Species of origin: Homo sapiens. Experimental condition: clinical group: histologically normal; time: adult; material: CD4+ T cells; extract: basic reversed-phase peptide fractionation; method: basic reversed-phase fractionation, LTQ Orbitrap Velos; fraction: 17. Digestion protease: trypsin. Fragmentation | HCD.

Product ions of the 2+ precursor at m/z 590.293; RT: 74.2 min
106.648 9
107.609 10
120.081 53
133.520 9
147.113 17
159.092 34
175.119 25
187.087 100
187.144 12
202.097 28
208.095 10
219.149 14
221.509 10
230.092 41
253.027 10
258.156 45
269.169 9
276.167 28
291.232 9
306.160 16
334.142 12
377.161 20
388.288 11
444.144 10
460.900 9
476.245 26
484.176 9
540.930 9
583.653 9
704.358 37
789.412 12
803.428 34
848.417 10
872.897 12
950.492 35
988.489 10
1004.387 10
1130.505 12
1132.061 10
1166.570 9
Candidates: {"[+43.0058]-WFVLDAETR": "99%"}
Modified residues: carbamylation on the N-terminus | Bonds covered: 6 of 8 | Organism: Homo sapiens
Peaks accounted for:
  120.081 imm(F)
  159.092 imm(W)
  175.119 y(1)
  202.097 a(1)
  230.092 b(1)
  258.156 y(2)-H2O
  276.167 y(2)
  377.161 b(2)
  476.245 y(4)
  704.358 y(6)
  803.428 y(7)
  950.492 y(8)